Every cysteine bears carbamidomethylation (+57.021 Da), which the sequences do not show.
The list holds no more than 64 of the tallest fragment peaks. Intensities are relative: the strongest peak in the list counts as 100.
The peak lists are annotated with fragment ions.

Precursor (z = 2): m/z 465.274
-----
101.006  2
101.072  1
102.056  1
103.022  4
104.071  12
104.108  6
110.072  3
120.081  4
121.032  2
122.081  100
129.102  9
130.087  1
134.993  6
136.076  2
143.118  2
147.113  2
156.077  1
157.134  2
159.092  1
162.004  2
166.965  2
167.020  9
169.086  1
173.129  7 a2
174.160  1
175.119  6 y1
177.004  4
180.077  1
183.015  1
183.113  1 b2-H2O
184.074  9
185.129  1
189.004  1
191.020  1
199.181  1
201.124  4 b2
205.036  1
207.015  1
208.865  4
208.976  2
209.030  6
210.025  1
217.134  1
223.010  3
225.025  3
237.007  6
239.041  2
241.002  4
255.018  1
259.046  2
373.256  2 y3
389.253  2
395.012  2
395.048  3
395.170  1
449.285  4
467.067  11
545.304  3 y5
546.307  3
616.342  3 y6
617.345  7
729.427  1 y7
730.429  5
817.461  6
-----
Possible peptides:
1) ISIAGDVVR - fairly confident, 90%
Modifications: none
Elemental formula: C40H72N12O13
Explained intensity: 9%
Bond coverage: 5 of 8
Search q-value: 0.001
Residues the ladder does not order: I1-S2, G5-D6

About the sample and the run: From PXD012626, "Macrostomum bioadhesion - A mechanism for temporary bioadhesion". The sample was obtained from Macrostomum lignano. Proteolysis: trypsin. Measured on Q Exactive (HCD).